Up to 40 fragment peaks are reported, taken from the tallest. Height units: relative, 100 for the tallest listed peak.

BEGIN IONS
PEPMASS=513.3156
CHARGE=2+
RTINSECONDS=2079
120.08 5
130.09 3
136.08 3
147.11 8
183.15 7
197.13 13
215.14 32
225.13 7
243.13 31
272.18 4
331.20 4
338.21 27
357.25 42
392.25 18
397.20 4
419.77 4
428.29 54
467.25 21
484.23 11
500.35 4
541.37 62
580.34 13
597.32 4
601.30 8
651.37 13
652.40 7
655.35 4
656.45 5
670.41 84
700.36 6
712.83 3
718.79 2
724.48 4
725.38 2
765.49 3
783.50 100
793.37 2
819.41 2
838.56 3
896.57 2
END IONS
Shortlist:
  ELLELAPIK (firm, 99%)
Modifications: none; Theoretical neutral mass: 1024.6168 Da; Matched intensity: 83%; Backbone bonds with an ion: 7 of 8; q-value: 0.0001; Residues the ladder does not order: P7-I8
Peaks accounted for:
y1: 147.11
y3: 357.25
y4: 428.29
y5: 541.37
y6: 670.41
y7: 783.50
y7++: 392.25
y8: 896.57
b2: 243.13
y6-H2O: 652.40
y7-H2O: 765.49
b2-H2O: 225.13
b3-H2O: 338.21
b4-H2O: 467.25
b5-H2O: 580.34
b6-H2O: 651.37
a2: 215.14

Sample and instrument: Sample: Actinidia chinensis. Extracellular vesicles (pollensomes) were isolated from the medium of kiwi pollen germinated in vitro and profiled by proteomics. The aim was to characterise the vesicle proteome and its markers such as ALIX homolog. Sample details: material: extracellular vesicles from pollen; treatment: germinated pollen; medium: germination medium (10% sucrose, boric acid, calcium nitrate). Digestion: trypsin. MS/MS acquired on TripleTOF 6600.